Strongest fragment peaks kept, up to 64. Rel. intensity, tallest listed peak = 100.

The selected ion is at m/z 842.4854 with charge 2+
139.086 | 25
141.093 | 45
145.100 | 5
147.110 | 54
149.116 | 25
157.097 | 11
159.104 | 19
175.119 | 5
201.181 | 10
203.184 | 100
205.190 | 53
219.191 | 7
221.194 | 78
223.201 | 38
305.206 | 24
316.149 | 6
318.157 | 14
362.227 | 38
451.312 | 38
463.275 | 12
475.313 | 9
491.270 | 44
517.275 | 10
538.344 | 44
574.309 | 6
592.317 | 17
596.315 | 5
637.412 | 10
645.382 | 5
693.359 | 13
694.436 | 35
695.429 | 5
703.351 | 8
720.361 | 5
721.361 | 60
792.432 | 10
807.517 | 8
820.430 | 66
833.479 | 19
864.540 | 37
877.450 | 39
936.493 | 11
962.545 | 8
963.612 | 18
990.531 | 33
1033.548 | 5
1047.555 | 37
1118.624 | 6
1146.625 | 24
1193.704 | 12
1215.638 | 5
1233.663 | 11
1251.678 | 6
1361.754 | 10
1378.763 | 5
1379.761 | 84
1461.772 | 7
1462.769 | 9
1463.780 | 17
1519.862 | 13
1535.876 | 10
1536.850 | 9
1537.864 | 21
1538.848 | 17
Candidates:
- [iTRAQ8plex]-GETEVGLGVSK[iTRAQ8plex] [0.99]
Formula: C59[13C]14H126N18[15N]2O24 | Mass error: -6.0 ppm | Matched intensity: 45% | Bond coverage: 10 of 10 | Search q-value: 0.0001 | Protein: Uncharacterized protein (C7M84_024389, A0A3R7MPE8) | Protein positions: 150-160 | Neutral mass: 1682.956 Da | Specificity: one end was not made by the enzyme | Order not shown by the fragments: none
Ions assigned: y1 (451.312), y2 (538.344), y3 (637.412), y4 (694.436), y5 (807.517), y6 (864.540), y7 (963.612), y9 (1193.704), b1 (362.227), b2 (491.270), b3 (592.317), b4 (721.361), b5 (820.430), b6 (877.450), b7 (990.531), b8 (1047.555), b9 (1146.625), b10 (1233.663), b3-H2O (574.309), b4-H2O (703.351), b10-H2O (1215.638), a2 (463.275), a5 (792.432), a9 (1118.624), prec-H2O(2+) (833.479), int. VG (157.097)

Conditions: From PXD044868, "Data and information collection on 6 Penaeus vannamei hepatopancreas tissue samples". The specimen is from Penaeus vannamei. Proteolysis was carried out with trypsin. Instrument: Q Exactive HF.